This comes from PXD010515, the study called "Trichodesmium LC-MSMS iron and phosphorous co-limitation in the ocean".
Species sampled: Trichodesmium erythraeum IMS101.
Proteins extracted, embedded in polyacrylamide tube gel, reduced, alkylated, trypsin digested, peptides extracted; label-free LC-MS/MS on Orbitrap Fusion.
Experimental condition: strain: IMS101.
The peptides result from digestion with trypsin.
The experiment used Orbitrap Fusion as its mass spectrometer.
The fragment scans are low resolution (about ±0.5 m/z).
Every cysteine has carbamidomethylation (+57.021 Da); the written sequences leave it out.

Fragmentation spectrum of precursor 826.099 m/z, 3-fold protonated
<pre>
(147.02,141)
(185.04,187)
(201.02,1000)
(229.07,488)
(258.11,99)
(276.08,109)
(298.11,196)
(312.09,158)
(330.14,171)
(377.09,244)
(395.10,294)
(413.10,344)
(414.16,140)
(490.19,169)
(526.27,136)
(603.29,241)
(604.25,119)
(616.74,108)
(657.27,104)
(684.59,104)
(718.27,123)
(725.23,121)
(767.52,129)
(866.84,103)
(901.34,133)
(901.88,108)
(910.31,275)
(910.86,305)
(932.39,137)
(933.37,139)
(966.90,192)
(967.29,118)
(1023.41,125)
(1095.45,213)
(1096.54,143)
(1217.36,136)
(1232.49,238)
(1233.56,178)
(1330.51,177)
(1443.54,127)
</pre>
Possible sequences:
1. DITTLLSNTDGLHYTIDILTEK | 0.99
Elemental formula: C109H178N26O39
Calculated monoisotopic mass: 2475.2744 Da
Share of listed intensity explained: 71%
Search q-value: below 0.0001
Protein: Adenine phosphoribosyltransferase (apt, Q119D0)
Taxon: Trichodesmium erythraeum
Neutral mass: 2475.275 Da
Order not fixed by the main ion series: D1-I2, N8-L12, T15-I16
Ion assignments:
<pre>
(147.02,141) (y1)
(185.04,187) (none)
(201.02,1000) (a2)
(229.07,488) (b2)
(258.11,99) (y2-18)
(276.08,109) (y2)
(298.11,196) (none)
(312.09,158) (b3-18)
(330.14,171) (b3)
(377.09,244) (y3)
(395.10,294) (none)
(413.10,344) (b4-18)
(414.16,140) (none)
(490.19,169) (y4)
(526.27,136) (b5-18)
(603.29,241) (y5)
(604.25,119) (y5 13C)
(616.74,108) (y10(2+))
(657.27,104) (b6)
(684.59,104) (none)
(718.27,123) (y6)
(725.23,121) (none)
(767.52,129) (none)
(866.84,103) (y15(2+))
(901.34,133) (y16-18(2+))
(901.88,108) (none)
(910.31,275) (none)
(910.86,305) (y16(2+))
(932.39,137) (y8)
(933.37,139) (none)
(966.90,192) (y17(2+))
(967.29,118) (none)
(1023.41,125) (y18(2+))
(1095.45,213) (y9)
(1096.54,143) (y9 13C)
(1217.36,136) (none)
(1232.49,238) (y10)
(1233.56,178) (y10 13C)
(1330.51,177) (none)
(1443.54,127) (none)
</pre>